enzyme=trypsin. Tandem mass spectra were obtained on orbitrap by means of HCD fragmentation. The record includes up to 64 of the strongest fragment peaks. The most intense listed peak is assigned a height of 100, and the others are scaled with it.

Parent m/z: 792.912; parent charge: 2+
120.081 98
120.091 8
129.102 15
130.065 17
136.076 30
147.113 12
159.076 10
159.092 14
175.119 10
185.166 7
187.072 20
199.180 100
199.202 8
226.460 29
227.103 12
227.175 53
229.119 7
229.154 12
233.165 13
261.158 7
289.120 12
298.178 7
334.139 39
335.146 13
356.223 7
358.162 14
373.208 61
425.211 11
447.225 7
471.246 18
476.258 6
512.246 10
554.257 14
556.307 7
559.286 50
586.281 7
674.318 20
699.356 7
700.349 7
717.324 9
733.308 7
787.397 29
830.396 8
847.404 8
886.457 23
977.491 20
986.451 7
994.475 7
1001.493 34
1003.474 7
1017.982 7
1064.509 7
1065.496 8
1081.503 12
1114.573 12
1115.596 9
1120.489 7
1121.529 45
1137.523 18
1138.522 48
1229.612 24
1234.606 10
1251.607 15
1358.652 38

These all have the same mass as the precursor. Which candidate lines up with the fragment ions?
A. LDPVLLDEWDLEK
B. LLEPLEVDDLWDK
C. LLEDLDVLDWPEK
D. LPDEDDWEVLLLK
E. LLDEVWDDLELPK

C, peptide LLEDLDVLDWPEK. Ion types: b and y; matched: 2 for A, 5 for B, 14 for C, 1 for D and 6 for E.

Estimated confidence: 99%
Matched peaks:
- 129.102: y1-H2O
- 147.113: y1
- 159.092: imm W
- 199.180: a2
- 227.103: int. PE
- 227.175: b2
- 229.119: int. DL
- 356.223: b3
- 358.162: int. LED
- 373.208: y3
- 471.246: b4
- 559.286: y4
- 674.318: y5
- 699.356: b6
- 787.397: y6
- 886.457: y7
- 1001.493: y8
- 1114.573: y9
- 1229.612: y10
- 1358.652: y11